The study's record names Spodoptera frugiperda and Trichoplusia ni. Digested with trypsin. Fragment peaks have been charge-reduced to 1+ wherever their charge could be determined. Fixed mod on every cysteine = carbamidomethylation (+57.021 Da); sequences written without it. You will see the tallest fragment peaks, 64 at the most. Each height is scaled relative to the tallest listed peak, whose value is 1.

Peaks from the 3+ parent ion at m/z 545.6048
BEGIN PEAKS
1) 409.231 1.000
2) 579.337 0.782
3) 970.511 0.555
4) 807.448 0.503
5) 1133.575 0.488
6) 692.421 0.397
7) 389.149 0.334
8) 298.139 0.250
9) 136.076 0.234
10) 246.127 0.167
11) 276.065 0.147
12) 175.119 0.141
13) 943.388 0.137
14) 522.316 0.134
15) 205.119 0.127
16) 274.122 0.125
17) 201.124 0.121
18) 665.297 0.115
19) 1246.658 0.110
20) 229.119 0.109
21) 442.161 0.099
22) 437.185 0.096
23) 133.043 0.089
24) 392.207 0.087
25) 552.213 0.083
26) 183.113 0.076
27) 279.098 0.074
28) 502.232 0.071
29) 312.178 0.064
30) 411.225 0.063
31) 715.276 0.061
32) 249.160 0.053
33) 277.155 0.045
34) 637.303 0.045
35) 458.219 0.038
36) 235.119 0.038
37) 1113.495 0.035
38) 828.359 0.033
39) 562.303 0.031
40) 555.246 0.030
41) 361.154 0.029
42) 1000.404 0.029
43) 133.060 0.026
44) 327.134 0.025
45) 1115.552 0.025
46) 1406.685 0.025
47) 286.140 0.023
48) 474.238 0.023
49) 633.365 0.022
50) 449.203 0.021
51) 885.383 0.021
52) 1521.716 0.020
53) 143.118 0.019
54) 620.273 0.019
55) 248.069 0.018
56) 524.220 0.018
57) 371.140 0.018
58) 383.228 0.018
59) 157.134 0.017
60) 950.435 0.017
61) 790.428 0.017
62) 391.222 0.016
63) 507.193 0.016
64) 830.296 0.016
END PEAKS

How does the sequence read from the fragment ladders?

Precursor at m/z 545.6048 and 3+, hence neutral mass 1633.793 Da.

y series read C-terminus first; origin at water plus a proton (19.018):
y1 175.119: +156.101 = R
y2 312.178: +137.059 = H
y3 409.231: +97.053 = P
y4 522.316: +113.085 = L/I
y5 579.337: +57.021 = G
y6 692.421: +113.084 = L/I
y7 807.448: +115.027 = D
y8 970.511: +163.063 = Y
y9 1133.575: +163.064 = Y
y10 1246.658: +113.083 = L/I
y11 1406.685: +160.027 = C(+57.02)
y12 1521.716: +115.031 = D
Step from the last y ion to MH+: 113.08 = L/I

Series: b; read from: N-terminus; start: a proton (1.007):
b2 229.119: +228.112 = tentatively D + L/I, or E + V, or M + P, order unknown
b3 389.149: +160.030 = C(+57.02)
b4 502.232: +113.083 = L/I
b5 665.297: +163.065 = Y
b6 828.359: +163.062 = Y
b7 943.388: +115.029 = D
b9 1113.495: +170.107 = tentatively A + V, or G + L/I, order unknown

Sequence matched: LDCLYYDLGLPHR (theoretical mass 1633.792 Da). The mass differences alone cannot distinguish L from I.

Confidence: 0.99
Ions assigned:
409.231 y3
579.337 y5
970.511 y8
807.448 y7
1133.575 y9
692.421 y6
389.149 b3
136.076 imm. Y
246.127 int. CL-28
276.065 int. DC
175.119 y1
943.388 b7
522.316 y4
205.119 y3^2
274.122 int. CL
201.124 a2
665.297 b5
1246.658 y10
229.119 b2
442.161 int. YYD
437.185 int. CLY
133.043 imm. C(cam)
392.207 y3-17
552.213 int. DCLY
279.098 int. YD
502.232 b4
312.178 y2
249.160 int. LY-28
277.155 int. LY
637.303 a5
235.119 int. PH
1113.495 b9
828.359 b6
555.246 int. LYYD
361.154 a3
327.134 int. YY
1406.685 y11
286.140 int. DLG
474.238 a4
449.203 int. YDLG
1521.716 y12
248.069 int. DC-28
371.140 b3-18
790.428 y7-17
391.222 y3-18